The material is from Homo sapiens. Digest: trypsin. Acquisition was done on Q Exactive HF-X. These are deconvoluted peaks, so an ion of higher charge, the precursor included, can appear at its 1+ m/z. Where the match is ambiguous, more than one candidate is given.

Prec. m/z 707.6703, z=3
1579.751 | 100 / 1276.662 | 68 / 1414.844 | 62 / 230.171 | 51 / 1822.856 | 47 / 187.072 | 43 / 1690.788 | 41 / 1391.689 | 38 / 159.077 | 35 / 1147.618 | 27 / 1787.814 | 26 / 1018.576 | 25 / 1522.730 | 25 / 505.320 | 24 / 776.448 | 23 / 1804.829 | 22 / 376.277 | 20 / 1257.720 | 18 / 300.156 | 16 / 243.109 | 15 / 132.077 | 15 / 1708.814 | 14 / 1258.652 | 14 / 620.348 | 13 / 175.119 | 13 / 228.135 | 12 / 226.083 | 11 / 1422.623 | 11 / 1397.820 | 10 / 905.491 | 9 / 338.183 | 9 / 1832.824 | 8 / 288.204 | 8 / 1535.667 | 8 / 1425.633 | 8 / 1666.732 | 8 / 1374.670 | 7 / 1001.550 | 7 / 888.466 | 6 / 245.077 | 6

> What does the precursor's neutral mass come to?
Neutral mass = 3 × (m/z − 1.00728) = 2119.989 Da.

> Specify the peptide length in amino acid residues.
16 amino acid residues.

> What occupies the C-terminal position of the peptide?
K, that is, lysine.

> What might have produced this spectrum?
DAINQGMDEELERDEK[+229.1629] 0.99

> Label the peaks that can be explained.
159.077,a2+
187.072,b2+
228.135,int IN
230.171,intact tag
243.109,int NQ
245.077,int DE
300.156,b3+
376.277,y1+
505.320,y2+
620.348,y3+
776.448,y4+
888.466,y5-NH3+
905.491,y5+
1001.550,y6-NH3+
1018.576,y6+
1147.618,y7+
1258.652,y8-H2O+
1276.662,y8+
1374.670,y9-NH3+
1391.689,y9+
1522.730,y10+
1579.751,y11+
1690.788,y12-NH3+
1804.829,y13-NH3+